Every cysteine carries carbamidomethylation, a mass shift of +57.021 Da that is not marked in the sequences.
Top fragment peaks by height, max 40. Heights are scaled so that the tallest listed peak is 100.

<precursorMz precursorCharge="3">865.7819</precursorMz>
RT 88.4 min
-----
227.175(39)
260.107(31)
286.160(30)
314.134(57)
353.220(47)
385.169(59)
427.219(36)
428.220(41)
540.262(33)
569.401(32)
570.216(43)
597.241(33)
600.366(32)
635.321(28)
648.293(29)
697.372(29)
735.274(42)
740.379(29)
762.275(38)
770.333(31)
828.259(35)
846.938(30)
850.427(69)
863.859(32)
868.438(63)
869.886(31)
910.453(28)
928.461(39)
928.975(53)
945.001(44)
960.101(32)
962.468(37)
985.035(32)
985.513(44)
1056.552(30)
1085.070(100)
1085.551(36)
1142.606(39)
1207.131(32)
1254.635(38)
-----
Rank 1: SPEIAELEAIVHGLDEALTFDLGR
Posterior probability: 60%
Assignments: 314.134: b3; 427.219: b4; 740.379: b7; 985.035: y18²⁺; 1085.070: y20²⁺; 1254.635: y23²⁺

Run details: The biological source of the sample is Arabidopsis thaliana. Protease used: trypsin. Instrument: maXis.